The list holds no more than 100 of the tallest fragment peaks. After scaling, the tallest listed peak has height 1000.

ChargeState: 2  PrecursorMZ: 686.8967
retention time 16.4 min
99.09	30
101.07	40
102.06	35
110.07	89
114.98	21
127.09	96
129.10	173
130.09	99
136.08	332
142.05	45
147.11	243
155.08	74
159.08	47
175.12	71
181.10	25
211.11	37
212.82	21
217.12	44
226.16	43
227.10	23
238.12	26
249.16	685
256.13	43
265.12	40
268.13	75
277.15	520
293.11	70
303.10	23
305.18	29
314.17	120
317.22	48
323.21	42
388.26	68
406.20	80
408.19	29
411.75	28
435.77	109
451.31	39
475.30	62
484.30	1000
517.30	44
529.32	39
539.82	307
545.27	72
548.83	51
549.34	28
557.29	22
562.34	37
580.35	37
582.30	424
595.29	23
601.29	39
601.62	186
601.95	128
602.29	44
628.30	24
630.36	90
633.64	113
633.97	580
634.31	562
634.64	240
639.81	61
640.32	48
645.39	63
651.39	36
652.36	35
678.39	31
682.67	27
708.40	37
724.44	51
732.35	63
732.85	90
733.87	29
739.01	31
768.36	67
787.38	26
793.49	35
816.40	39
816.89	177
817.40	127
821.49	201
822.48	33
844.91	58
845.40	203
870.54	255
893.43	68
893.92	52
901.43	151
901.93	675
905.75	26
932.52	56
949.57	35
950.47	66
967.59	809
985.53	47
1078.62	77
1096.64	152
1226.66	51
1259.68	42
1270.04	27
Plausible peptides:
* LYEPPKKEAGIK (confidence 99%)
Modifications: none; Calculated monoisotopic mass: 1371.7762 Da; Precursor mass error: +1.9 ppm; Share of listed intensity explained: 51%; Backbone bonds with an ion: 10 of 11; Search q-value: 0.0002; Source protein: Electron transfer flavoprotein small subunit (etfB, B0MCQ5); Measured neutral mass: 1371.779 Da; Residues whose order the peaks leave open: P5-K6
Ion assignments: 484.30: y9++, 967.59: y9+, 249.16: a2+, 277.15: b2+, 582.30: b5-H2O+, 136.08: Imm-Y, 539.82: y10-H2O++, 870.54: y8+, 147.11: y1+, 129.10: y1-H2O+, 1096.64: y10+, 435.77: y8++, 130.09: y1-NH3+, 630.36: y11++, 406.20: b3+, 1078.62: y10-H2O+, 293.11: internal YE, 388.26: y4+, 645.39: y6+, 475.30: y9-H2O++, 548.83: y10++, 317.22: y3+, 985.53: b8+, 517.30: y5+, 226.16: internal PK, 323.21: internal PPK, 265.12: internal YE-CO, 580.35: internal PPKKE, 102.06: Imm-E, 949.57: y9-H2O+, 678.39: p-NH3++, 227.10: internal EP, 557.29: b10++

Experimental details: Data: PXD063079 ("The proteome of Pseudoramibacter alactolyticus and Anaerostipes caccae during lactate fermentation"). Species in the dataset: Anaerostipes caccae and Pseudoramibacter alactolyticus. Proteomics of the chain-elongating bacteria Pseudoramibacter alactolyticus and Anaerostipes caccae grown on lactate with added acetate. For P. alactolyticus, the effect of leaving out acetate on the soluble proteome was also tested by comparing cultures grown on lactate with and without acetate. Recorded for this sample: material: cells; time: mid-exponential phase. The proteins had been digested by trypsin. Fragment spectra were generated by HCD and measured on Q Exactive.